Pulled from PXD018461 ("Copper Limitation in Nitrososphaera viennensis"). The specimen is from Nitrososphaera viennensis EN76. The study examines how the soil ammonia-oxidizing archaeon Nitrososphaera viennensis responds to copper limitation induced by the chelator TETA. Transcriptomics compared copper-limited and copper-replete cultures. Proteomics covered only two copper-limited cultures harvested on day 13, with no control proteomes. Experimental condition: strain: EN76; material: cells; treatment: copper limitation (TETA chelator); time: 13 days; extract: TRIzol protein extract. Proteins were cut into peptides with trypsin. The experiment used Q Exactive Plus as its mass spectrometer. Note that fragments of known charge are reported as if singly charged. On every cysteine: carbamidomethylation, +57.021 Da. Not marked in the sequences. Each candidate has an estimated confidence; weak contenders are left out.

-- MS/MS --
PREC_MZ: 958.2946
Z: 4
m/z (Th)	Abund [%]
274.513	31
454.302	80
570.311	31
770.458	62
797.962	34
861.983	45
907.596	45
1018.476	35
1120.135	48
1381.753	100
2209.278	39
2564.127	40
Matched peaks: y4 (454.30) | y8 (907.60) | y14^2+ (770.46) | b10^2+ (570.31) | b12 +LE (1381.75)
Plausible peptides:
* LAATFKQHELLELVQLLNNDPEVHGILVQLPLPK, probability 60%
Neutral mass: 3829.149 Da